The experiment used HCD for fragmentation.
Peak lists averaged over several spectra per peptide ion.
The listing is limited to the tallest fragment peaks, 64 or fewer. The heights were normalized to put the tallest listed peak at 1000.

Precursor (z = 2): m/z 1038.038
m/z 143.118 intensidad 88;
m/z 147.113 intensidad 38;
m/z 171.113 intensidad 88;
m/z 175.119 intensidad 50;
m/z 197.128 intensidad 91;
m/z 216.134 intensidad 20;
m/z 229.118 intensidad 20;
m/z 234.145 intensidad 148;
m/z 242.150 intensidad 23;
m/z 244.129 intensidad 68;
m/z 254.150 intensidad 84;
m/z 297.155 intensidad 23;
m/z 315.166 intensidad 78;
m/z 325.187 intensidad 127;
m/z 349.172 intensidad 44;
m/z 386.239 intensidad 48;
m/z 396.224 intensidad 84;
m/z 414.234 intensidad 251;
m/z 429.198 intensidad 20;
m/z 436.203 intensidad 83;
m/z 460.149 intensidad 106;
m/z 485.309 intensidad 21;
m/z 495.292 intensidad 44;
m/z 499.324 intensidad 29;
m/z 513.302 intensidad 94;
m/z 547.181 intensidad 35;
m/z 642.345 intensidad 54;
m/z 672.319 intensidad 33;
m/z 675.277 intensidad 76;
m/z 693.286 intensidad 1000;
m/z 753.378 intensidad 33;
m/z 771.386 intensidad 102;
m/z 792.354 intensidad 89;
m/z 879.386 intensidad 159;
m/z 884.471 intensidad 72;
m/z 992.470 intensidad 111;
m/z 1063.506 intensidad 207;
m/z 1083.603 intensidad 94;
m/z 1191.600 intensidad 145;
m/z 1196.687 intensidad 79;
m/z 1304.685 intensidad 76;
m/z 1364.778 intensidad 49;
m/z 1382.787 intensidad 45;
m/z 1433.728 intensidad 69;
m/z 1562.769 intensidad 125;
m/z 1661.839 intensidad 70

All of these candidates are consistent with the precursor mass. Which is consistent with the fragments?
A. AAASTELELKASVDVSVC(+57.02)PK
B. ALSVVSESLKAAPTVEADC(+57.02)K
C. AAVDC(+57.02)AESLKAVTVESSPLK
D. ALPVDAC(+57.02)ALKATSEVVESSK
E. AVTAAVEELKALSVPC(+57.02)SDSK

Option E. Series b and y, matched ions: 1 for A, 1 for B, 2 for C, 2 for D and 23 for E.

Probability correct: 0.99
Labelled peaks: 143.118 [a2+], 147.113 [y1+], 171.113 [b2+], 197.128 [int(VP)], 216.134 [y2-H2O+], 229.118 [int(VE)], 234.145 [y2+], 242.150 [int(AAV)], 244.129 [int(TAA)], 254.150 [b3-H2O+], 325.187 [b4-H2O+], 349.172 [y3+], 386.239 [a5+], 396.224 [b5-H2O+], 414.234 [b5+], 429.198 [int(AVEE)], 436.203 [y4+], 460.149 [int(PC(+57.02)SD)], 485.309 [a6+], 495.292 [b6-H2O+], 513.302 [b6+], 547.181 [int(PC(+57.02)SDS)], 642.345 [b7+], 675.277 [y6-H2O+], 693.286 [y6+], 753.378 [b8-H2O+], 771.386 [b8+], 792.354 [y7+], 879.386 [y8+], 884.471 [b9+], 992.470 [y9+], 1063.506 [y10+], 1083.603 [b11+], 1191.600 [y11+], 1196.687 [b12+], 1304.685 [y12+], 1364.778 [b14-H2O+], 1382.787 [b14+], 1433.728 [y13+], 1562.769 [y14+], 1661.839 [y15+]